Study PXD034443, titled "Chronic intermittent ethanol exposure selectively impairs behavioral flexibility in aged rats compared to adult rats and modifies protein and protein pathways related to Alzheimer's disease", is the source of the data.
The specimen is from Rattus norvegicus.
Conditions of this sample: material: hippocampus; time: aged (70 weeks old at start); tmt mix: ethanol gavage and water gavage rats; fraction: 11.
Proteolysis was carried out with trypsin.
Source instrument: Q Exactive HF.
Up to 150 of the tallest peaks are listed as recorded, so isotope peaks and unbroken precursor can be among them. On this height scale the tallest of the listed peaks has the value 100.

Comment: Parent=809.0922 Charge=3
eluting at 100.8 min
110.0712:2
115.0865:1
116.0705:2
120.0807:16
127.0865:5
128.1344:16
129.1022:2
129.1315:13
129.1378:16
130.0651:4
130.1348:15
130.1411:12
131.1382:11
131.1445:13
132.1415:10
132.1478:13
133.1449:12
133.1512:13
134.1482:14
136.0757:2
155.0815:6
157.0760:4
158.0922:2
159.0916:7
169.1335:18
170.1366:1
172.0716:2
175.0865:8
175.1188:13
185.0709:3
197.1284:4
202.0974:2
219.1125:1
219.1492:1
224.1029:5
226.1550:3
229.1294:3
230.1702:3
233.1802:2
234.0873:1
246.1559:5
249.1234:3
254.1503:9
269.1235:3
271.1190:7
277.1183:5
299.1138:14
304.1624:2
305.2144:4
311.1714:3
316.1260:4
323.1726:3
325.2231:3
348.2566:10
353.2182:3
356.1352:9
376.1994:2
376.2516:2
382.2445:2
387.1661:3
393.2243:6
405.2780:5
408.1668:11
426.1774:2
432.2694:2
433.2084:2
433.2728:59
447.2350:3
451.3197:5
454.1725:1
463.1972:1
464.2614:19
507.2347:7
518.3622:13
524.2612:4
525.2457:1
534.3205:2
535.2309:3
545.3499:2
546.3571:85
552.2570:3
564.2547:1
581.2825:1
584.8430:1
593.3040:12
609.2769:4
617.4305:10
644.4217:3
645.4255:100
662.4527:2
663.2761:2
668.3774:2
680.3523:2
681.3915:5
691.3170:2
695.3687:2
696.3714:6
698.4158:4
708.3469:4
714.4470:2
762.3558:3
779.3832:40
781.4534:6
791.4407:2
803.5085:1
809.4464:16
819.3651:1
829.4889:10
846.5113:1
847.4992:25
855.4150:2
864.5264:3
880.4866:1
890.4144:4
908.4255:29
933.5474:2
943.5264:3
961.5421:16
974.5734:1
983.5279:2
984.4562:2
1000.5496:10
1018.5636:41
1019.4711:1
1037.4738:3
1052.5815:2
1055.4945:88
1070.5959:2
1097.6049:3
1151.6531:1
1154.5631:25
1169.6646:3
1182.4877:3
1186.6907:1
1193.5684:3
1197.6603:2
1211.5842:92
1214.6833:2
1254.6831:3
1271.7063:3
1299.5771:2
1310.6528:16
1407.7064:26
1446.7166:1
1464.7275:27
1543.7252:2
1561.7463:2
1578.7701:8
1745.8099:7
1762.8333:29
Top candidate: (+304.21)-QIVW(+15.99)NGPVGVFEWEAFAR
Estimated probability: 90%
PTMs: a TMTpro tag on the N-terminus and oxidation on W4
Formula: C109[13C]7H166N26[15N]2O29
Calculated mass: 2424.2551 Da
Bonds covered: 17 of 17
Measured neutral mass: 2424.255 Da
Order not shown by the fragments: none
Peak identities: 120.08 [imm F], 127.09 [internal-GP-28], 128.13 [tag reporter], 129.13 [tag reporter], 129.14 [tag reporter], 130.13 [tag reporter], 130.14 [tag reporter], 131.14 [tag reporter], 131.14 [tag reporter], 132.14 [tag reporter], 132.15 [tag reporter], 133.14 [tag reporter], 133.15 [tag reporter], 134.15 [tag reporter], 155.08 [internal-GP], 158.09 [y1-17], 159.09 [imm W], 169.13 [internal-PV-28], 170.14 [internal-PV-28+i], 172.07 [internal-NG], 175.12 [y1], 197.13 [internal-PV], 219.11 [internal-AF], 229.13 [y2-17], 246.16 [y2], 249.12 [internal-FE-28], 254.15 [internal-GPV], 269.12 [internal-NGP], 277.12 [internal-FE], 305.21 [cleaved tag], 311.17 [internal-GPVG], 353.22 [internal-PVGV], 376.20 [y3-17], 387.17 [internal-WEA], 393.22 [y3], 405.28 [a1], 433.21 [internal-GVFE], 433.27 [b1], 447.24 [y4-17], 463.20 [internal-FEW], 464.26 [y4], 518.36 [a2], 546.36 [b2], 593.30 [y5], 617.43 [a3], 645.43 [b3], 762.36 [y6-17], 779.38 [y6], 829.49 [b4-18], 847.50 [b4], 890.41 [y7-18], 908.43 [y7], 933.55 [a5], 943.53 [b5-18], 961.54 [b5], 1000.55 [b6-18], 1018.56 [b6], 1055.49 [y8], 1097.60 [b7-18], 1154.56 [y9], 1186.69 [a8], 1193.57 [y10-18], 1197.66 [b8-17], 1211.58 [y10], 1214.68 [b8], 1254.68 [b9-17], 1271.71 [b9], 1310.65 [y11], 1407.71 [y12], 1446.72 [y13-18], 1464.73 [y13], 1561.75 [y14-17], 1578.77 [y14], 1762.83 [y15-18]